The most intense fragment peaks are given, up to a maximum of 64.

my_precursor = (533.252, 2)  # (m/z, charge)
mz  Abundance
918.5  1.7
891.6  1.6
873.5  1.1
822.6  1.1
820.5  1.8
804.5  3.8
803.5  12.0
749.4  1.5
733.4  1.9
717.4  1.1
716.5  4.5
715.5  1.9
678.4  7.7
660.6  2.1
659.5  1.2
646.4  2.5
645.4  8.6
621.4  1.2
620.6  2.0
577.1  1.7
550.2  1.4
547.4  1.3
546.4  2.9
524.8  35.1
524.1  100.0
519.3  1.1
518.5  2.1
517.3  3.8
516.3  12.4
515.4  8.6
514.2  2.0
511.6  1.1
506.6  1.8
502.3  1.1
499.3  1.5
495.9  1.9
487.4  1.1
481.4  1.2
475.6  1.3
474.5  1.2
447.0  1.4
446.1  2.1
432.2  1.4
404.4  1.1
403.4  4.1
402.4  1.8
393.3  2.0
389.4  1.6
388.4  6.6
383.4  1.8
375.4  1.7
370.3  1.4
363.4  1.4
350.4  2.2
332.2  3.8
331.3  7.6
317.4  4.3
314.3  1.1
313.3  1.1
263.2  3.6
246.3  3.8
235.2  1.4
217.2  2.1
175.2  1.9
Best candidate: FDSAEQAAAR
Assignment confidence: 99%
Alternatives: -
Formula: C44H68N14O17
Theoretical neutral mass: 1064.4887 Da
Bonds covered: 7 of 9
Matched peaks: 246.3 -> y2, 263.2 -> b2, 317.4 -> y3, 388.4 -> y4, 389.4 -> y4 13C, 403.4 -> b4-H2O, 404.4 -> b4-H2O 13C, 516.3 -> y5, 517.3 -> y5 13C, 524.1 -> precursor-H2O++, 645.4 -> y6, 646.4 -> y6 13C, 678.4 -> b6, 716.5 -> y7, 717.4 -> y7 13C, 803.5 -> y8, 804.5 -> y8 13C

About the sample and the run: The study covers Bathymodiolus thermophilus and Bathymodiolus azoricus. Sample conditions: material: gill tissue. The protease used was trypsin. Fragment m/z values are accurate only to about 0.5.